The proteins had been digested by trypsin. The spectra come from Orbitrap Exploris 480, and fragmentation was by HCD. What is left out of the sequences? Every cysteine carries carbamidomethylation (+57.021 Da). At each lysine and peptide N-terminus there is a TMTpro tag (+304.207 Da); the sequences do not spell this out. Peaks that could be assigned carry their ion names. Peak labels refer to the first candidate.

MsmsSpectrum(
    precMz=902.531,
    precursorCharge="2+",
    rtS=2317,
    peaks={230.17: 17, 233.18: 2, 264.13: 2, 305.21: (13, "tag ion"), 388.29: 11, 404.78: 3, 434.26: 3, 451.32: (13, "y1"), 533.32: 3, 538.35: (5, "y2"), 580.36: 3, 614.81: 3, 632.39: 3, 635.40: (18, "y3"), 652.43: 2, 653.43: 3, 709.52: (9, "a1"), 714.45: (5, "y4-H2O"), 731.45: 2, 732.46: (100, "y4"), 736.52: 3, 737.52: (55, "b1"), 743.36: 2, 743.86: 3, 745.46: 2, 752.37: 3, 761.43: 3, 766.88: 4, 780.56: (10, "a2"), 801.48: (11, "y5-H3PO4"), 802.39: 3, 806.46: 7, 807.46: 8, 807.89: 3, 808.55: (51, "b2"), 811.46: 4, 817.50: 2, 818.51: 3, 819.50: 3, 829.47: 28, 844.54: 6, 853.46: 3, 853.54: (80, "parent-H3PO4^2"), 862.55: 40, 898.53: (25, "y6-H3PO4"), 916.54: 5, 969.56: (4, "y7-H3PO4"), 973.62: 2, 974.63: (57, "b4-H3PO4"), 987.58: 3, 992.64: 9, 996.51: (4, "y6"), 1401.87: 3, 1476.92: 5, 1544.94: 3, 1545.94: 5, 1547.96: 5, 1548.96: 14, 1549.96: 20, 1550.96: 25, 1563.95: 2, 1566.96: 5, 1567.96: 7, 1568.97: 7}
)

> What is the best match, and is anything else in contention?
KAPS(ph)PPSK (confidence 99%)

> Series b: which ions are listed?
b1 and b2.

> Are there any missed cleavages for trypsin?
No cut occurred after K1, so the count is 1.